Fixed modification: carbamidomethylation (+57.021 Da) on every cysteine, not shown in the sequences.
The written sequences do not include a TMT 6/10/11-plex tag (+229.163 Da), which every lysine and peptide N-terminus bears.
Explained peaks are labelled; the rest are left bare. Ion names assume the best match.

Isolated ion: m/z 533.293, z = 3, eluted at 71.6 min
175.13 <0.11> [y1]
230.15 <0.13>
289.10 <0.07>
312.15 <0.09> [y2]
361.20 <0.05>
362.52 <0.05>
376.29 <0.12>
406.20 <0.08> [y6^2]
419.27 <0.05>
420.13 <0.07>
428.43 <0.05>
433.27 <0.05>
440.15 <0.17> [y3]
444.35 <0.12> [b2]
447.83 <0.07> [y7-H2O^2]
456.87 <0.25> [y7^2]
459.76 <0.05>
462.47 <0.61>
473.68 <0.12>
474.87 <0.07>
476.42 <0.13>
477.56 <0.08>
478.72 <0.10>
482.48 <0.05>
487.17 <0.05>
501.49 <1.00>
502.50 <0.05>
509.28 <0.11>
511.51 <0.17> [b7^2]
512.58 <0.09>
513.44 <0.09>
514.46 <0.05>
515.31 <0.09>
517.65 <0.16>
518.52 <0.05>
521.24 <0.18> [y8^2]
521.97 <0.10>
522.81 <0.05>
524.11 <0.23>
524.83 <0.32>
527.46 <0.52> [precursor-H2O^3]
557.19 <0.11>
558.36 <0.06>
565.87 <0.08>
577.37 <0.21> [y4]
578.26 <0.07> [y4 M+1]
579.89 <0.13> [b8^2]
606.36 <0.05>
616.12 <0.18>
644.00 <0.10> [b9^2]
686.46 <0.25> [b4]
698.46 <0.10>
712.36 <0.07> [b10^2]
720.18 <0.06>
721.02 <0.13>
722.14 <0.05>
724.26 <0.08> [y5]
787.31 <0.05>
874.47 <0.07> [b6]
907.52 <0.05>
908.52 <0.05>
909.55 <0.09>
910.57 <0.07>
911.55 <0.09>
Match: TILETSFHQHR
ID confidence: high
PTMs: only the fixed ones
Molecular formula: C68[13C]4H113N20[15N]O20
Monoisotopic mass: 1596.8575 Da
Matched intensity: 33%
Backbone bonds with an ion: 9 of 10
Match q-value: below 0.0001
From protein: Cytospin-B (SPECC1, Q5M775)
Location: 420-430
Taxon: Homo sapiens
Precursor neutral mass: 1596.857 Da
Residues the ladder does not order: T1-I2

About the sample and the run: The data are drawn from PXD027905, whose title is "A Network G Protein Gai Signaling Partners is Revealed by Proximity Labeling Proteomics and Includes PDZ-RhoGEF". Species of origin: Homo sapiens. The peptides result from digestion with trypsin. MS/MS on Orbitrap Fusion, fragmentation by CID. Fragment masses are of low resolution, good to about 0.5 m/z.